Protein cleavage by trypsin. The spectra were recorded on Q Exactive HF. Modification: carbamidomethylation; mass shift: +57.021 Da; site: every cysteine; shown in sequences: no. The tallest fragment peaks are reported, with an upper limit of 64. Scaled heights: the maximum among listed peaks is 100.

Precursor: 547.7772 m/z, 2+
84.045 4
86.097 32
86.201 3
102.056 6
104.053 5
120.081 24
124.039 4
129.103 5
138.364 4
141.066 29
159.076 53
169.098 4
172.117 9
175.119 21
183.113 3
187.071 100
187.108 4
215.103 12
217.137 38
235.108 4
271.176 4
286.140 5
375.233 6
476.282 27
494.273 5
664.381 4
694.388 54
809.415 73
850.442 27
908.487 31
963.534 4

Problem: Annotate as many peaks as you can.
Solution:
* 187.071 = b2+
* 809.415 = y7+
* 694.388 = y6+
* 159.076 = a2+
* 86.097 = imm. L/I
* 908.487 = y8+
* 476.282 = y4+
* 120.081 = imm. F
* 175.119 = y1+
* 215.103 = int(VD)
* 102.056 = imm. E
* 375.233 = y3+
* 286.140 = b3+
* 84.045 = imm. E-H2O
* 187.108 = int(VD-CO)
* 271.176 = y2-NH3+

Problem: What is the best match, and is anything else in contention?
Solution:
- GEVDFATSLR (near certain, 99%)